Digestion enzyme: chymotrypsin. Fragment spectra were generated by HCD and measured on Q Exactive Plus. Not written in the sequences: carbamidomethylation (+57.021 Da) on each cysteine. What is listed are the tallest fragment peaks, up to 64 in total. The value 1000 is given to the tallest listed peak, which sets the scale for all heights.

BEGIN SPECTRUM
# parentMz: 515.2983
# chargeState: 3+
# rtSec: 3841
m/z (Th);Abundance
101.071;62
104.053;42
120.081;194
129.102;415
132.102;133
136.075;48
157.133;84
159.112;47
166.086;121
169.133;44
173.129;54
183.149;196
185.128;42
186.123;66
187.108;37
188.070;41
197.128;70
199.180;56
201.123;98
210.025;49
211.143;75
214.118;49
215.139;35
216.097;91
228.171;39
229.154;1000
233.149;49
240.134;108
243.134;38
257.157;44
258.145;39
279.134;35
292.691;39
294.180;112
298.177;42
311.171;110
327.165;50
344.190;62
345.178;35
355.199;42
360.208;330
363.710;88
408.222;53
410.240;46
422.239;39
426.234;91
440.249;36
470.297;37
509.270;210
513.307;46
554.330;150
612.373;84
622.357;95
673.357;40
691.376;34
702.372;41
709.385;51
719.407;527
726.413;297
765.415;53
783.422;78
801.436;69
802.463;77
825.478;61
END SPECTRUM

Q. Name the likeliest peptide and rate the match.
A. VKSTPVNVPISQKF (high)

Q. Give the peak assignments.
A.
Q immonium: 101.071
F immonium: 120.081
y(1): 166.086
b(2)-NH3: 211.143
b(2): 228.171
b(5)++: 257.157
y(2): 294.180
b(3)-NH3: 298.177
int PVN: 311.171
int SQK: 344.190
b(7)-NH3++: 355.199
y(6)++: 360.208
b(7)++: 363.710
int PVNV: 410.240
y(3): 422.239
int PISQ: 426.234
y(4): 509.270
b(5): 513.307
int PISQK: 554.330
b(6): 612.373
y(5): 622.357
b(7)-NH3: 709.385
y(6): 719.407
b(7): 726.413
b(8): 825.478

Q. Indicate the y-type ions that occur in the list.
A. y1, y2, y3, y4, y5 and y6.

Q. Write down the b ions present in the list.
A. b2, b5, b6, b7 and b8.